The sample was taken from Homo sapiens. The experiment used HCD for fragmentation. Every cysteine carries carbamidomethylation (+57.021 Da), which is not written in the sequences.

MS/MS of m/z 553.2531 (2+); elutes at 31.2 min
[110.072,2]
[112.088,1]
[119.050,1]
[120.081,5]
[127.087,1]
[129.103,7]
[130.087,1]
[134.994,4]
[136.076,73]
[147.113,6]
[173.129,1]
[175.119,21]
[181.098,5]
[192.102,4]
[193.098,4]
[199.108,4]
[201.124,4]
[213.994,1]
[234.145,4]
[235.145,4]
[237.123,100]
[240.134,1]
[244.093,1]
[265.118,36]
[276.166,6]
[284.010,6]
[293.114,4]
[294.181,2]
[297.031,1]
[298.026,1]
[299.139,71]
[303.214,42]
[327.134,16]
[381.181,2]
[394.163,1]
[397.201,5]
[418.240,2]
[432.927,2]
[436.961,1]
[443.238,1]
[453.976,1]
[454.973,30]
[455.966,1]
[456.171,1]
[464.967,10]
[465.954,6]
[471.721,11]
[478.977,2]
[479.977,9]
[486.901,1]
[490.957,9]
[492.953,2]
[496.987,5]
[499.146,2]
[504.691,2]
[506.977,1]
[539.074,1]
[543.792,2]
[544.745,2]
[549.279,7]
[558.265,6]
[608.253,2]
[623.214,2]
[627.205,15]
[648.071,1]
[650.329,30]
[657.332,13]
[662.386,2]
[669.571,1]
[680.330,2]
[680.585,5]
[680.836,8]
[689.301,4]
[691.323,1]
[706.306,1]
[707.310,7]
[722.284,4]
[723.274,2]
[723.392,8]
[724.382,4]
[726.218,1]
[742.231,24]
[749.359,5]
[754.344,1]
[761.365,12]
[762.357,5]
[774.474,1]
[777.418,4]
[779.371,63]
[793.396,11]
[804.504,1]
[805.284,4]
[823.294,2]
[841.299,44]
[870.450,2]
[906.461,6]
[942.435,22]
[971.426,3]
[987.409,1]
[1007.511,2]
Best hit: YYETMDKR (prob. 0.99)
Modifications: none; Cleavages seen: 7 of 7; Protein: NTF2-related export protein 2 (NXT2, Q9NPJ8); Taxon: Homo sapiens; Precursor neutral mass: 1104.492 Da
Fragment ions: 136.076 [Imm-Y] | 299.139 [a2] | 779.371 [y6] | 303.214 [y2] | 265.118 [int YE-CO] | 650.329 [y5] | 942.435 [y7] | 175.119 [y1] | 327.134 [b2] | 761.365 [y6-H2O] | 471.721 [y7++] | 549.279 [y4] | 293.114 [int YE] | 381.181 [y6-H2O++] | 418.240 [y3] | 112.088 [Imm-R-NH3] | 394.163 [int YET] | 456.171 [b3]